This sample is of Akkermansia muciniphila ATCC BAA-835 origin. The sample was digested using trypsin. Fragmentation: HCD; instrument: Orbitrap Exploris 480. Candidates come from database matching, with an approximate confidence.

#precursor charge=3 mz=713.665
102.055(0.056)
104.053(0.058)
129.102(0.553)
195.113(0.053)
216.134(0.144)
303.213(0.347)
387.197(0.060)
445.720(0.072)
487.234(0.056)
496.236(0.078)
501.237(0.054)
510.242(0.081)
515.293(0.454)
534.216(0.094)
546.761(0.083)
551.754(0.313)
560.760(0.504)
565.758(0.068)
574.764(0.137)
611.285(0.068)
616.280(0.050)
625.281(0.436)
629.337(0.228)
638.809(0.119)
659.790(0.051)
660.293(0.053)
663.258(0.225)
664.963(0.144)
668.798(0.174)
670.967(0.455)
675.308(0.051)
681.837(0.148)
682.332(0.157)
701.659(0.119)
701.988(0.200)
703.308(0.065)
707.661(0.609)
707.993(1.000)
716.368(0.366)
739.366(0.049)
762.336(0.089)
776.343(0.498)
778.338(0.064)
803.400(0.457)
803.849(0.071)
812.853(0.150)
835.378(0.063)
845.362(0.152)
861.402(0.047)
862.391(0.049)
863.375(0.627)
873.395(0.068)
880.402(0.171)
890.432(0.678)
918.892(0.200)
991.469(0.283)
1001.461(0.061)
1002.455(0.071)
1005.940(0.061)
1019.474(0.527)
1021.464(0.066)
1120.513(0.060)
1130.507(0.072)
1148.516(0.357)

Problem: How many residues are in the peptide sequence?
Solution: It has 18 residues.

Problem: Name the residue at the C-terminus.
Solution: Lysine, K.

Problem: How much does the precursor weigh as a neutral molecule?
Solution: 2137.973 Da, which is the difference m/z − 1.00728 multiplied by 3.

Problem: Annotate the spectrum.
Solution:
- immonium E, 102.055
- immonium M, 104.053
- y1-H2O, 129.102
- internal-SK, 216.134
- y2, 303.213
- y8++, 445.720
- b8-H2O++, 487.234
- b8++, 496.236
- y9-H2O++, 501.237
- y9++, 510.242
- y4, 515.293
- b4, 534.216
- b9-H2O++, 551.754
- b9++, 560.760
- y10-H2O++, 565.758
- y10++, 574.764
- b10-H2O++, 616.280
- b10++, 625.281
- y5, 629.337
- y11++, 638.809
- b11-H2O++, 659.790
- b11-H2O++ isotope, 660.293
- b5, 663.258
- b11++, 668.798
- y12++, 682.332
- b12-H2O++, 703.308
- precursor-H2O+++, 707.661
- precursor-NH3+++, 707.993
- y6, 716.368
- b6, 776.343
- y7, 803.400
- b14-H2O++, 803.849
- b14++, 812.853
- a7, 835.378
- b7-H2O, 845.362
- b7, 863.375
- y8, 890.432
- b16++, 918.892
- b8, 991.469
- y9-H2O, 1001.461
- y9-NH3, 1002.455
- y9, 1019.474
- b9, 1120.513
- y10-H2O, 1130.507
- y10, 1148.516

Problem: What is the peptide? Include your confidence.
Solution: MMRDELSKEESSSNPDRK (0.99)